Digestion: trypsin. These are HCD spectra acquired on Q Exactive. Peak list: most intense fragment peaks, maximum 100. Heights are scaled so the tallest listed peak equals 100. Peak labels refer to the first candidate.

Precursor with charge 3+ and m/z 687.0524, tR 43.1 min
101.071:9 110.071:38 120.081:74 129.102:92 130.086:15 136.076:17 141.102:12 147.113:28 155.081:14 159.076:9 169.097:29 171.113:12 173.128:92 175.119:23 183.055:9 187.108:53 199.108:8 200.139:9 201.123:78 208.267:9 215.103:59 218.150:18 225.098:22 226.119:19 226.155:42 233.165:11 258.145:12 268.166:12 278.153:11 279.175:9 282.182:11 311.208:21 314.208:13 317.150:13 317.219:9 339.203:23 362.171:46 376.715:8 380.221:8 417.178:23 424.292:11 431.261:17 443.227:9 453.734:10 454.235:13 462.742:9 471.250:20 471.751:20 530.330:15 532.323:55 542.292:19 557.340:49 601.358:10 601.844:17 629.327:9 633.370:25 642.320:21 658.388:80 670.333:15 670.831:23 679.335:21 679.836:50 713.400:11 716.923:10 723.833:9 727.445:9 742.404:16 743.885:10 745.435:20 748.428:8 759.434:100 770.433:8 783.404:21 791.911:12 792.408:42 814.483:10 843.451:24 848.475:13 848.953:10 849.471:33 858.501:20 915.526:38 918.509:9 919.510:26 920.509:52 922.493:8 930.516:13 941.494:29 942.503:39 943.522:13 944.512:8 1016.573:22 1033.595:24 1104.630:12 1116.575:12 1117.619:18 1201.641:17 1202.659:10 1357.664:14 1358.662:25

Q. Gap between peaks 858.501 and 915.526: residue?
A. The interval measures 57.025 and matches glycine (G), residue mass 57.021.

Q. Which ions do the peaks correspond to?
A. {"y1 +K": 147.113, "y2 +A": 218.150, "y3 +V": 317.219, "y4 +N": 431.261, "y5 +V": 530.330, "y7 +GA": 658.388, "y8 +T": 759.434, "y8^2": 380.221, "y9 +V": 858.501, "y10 +G": 915.526, "y11 +T": 1016.573, "y12 +T": 1117.619, "b2 +TV": 201.123, "b3 +L": 314.208, "b9": 843.451, "b13": 1201.641, "y1-18": 129.102, "y1-17": 130.086, "y2-18": 200.139, "y8-17": 742.404, "a2": 173.128, "LSG internal": 258.145}

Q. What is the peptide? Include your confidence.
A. TVLSGAKDAVTTGVTGAVNVAK (99%)

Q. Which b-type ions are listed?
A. b2, b3, b9 and b13.

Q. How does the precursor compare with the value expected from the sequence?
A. The calculated m/z equals 687.0513; accordingly, the error equals +1.6 ppm.